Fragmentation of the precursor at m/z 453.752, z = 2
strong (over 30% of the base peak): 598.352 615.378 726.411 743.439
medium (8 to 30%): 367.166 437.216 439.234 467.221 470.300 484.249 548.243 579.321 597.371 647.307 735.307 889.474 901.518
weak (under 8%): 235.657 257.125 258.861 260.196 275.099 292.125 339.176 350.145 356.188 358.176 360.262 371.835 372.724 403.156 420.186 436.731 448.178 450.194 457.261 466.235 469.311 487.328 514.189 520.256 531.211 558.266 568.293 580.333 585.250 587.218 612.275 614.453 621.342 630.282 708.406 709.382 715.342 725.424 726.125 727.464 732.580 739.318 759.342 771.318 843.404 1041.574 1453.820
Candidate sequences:
* YQQQVIK (0.99)
PTMs: none; Formula: C41H67N11O12; Calculated mass: 905.4971 Da; Protein's organism: Periconia digitata; Neutral mass: 905.489 Da; Order taken from the database: I6-K7
What each peak is: 260.196 [y2] | 487.328 [y4] | 615.378 [y5] | 743.439 [y6] | 292.125 [b2] | 420.186 [b3] | 548.243 [b4] | 647.307 [b5] | 469.311 [y4-18] | 470.300 [y4-17] | 598.352 [y5-17] | 726.411 [y6-17] | 275.099 [b2-17] | 403.156 [b3-17] | 531.211 [b4-17] | 630.282 [b5-17] | 257.125 [internal-QQ] | 356.188 [internal-QQV] | 484.249 [internal-QQQV]

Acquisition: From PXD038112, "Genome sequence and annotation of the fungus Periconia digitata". The material is from Periconia digitata. Conditions of this sample: strain: Y3 (CNCM I-4278); material: mycelium. Protease used: trypsin. Mass spectrometer: timsTOF Pro.